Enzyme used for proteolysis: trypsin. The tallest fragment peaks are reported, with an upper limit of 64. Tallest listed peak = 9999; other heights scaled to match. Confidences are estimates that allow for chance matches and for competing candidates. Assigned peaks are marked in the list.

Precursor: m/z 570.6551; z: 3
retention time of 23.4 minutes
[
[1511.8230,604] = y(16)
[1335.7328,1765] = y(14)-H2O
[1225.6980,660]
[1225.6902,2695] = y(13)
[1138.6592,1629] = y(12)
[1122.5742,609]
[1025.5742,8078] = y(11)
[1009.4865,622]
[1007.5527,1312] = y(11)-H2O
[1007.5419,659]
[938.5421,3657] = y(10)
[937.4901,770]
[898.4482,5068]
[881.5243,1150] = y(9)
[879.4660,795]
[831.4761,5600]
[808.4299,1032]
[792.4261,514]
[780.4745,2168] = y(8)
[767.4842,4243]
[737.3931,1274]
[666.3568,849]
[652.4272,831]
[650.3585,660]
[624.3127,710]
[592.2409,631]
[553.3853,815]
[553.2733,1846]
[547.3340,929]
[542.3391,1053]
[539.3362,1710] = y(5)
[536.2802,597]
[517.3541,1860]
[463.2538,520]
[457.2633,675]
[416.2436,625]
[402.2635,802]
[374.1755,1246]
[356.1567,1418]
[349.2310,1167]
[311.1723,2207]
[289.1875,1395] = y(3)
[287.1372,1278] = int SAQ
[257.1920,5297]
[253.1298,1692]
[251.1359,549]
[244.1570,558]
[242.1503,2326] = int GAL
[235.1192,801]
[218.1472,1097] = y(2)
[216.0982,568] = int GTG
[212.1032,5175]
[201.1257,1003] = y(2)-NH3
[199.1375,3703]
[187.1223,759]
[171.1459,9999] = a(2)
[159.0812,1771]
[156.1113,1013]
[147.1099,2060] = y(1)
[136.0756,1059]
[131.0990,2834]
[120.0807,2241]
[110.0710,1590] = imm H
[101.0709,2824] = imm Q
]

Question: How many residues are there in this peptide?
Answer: 18 residues in total.

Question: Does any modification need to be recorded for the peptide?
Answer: No modification to report.

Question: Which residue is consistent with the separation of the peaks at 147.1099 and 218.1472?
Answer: Observed difference: 71.0373. Matching residue: alanine (A). Residue mass: 71.0371.

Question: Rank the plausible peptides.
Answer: VVSAQSLSGTGALHIAAK 0.99

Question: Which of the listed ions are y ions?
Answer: y1, y2, y3, y5, y8, y9, y10, y11, y12, y13 and y16.

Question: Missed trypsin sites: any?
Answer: There are none.

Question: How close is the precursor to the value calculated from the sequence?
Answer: Error in ppm: -2.2 (calculated m/z 570.6563).

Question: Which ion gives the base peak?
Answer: At m/z 171.1459: a(2), corresponding to the first 2 residues (VV), charge 1+, minus CO.